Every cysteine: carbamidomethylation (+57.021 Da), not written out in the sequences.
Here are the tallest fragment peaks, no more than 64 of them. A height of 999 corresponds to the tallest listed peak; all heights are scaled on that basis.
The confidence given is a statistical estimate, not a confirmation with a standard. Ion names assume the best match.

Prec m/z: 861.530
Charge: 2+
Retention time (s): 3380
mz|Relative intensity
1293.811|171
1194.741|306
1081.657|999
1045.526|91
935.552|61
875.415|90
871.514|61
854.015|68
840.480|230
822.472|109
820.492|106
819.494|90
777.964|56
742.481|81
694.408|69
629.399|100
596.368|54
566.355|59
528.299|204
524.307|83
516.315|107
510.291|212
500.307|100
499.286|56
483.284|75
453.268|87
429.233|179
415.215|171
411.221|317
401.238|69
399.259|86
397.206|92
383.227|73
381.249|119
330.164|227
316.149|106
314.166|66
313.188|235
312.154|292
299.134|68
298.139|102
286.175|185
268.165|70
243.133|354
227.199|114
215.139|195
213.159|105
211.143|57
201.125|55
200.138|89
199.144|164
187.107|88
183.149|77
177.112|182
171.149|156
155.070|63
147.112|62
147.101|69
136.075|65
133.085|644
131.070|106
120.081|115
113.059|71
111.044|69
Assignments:
m/z 147.112: y1
m/z 516.315: y4
m/z 629.399: y5
m/z 742.481: y6
m/z 871.514: y7
m/z 1081.657: y9
m/z 1194.741: y10
m/z 1293.811: y11
m/z 243.133: b2
m/z 330.164: b3
m/z 429.233: b4
m/z 528.299: b5
m/z 499.286: y4-NH3
m/z 312.154: b3-H2O
m/z 411.221: b4-H2O
m/z 510.291: b5-H2O
m/z 215.139: a2
m/z 401.238: a4
m/z 500.307: a5
m/z 171.149: VV-CO internal
m/z 183.149: LP-CO internal
m/z 187.107: SV internal
m/z 199.144: VV internal
m/z 211.143: LP internal
m/z 213.159: VL internal
m/z 268.165: SVV-H2O internal
m/z 286.175: SVV internal
m/z 298.139: ESV-H2O internal
m/z 316.149: ESV internal
m/z 399.259: SVVL internal
m/z 415.215: ESVV internal
m/z 453.268: LPLE internal
m/z 566.355: PLELL internal
m/z 694.408: PLELLQ internal
What it could be:
1. IESVVLPLELLQQLK | 0.90
Mods: none; Calculated monoisotopic mass: 1721.0339 Da; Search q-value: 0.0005; Neutral mass: 1721.045 Da; Order not fixed by the main ion series: I1-E2, P7-L8, Q12-L14

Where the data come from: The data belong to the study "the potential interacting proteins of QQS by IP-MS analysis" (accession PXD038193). Sample source (organism): Arabidopsis thaliana. Experimental condition: material: anthers; time: flower stage 12-15; genotype: QQS overexpression (35S:QQS-Flag); extract: anti-FLAG immunoprecipitation. Cleavage enzyme: trypsin. Fragmentation by HCD; spectra measured on LTQ.